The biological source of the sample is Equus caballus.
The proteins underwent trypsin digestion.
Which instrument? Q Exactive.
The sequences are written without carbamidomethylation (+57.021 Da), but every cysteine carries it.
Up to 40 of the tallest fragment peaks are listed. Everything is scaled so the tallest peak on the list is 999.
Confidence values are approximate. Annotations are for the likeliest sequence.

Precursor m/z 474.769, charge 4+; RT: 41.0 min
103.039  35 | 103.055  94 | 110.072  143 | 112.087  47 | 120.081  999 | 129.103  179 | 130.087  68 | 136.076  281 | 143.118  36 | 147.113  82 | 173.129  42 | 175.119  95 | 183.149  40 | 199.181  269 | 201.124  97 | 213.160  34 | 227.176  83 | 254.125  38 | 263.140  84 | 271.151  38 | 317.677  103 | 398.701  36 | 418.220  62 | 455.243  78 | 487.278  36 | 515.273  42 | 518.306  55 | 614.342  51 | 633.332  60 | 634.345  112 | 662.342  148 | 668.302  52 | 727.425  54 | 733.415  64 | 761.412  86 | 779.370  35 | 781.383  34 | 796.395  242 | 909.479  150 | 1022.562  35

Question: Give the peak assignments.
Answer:
112.09: R-NH3 immonium
120.08: F immonium
129.10: y1-H2O
130.09: y1-NH3
136.08: Y immonium
147.11: y1
199.18: int LI-CO
213.16: int VL
227.18: int LI
271.15: int NR
398.70: y6++
418.22: b3
455.24: y7++
487.28: a4
515.27: b4
518.31: y4
633.33: y5
634.35: a5
662.34: b5
733.42: a6
761.41: b6
779.37: y6-NH3
796.40: y6
909.48: y7
1022.56: y8

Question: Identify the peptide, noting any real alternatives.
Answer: FNRPFVLIIYDRNTK (0.99)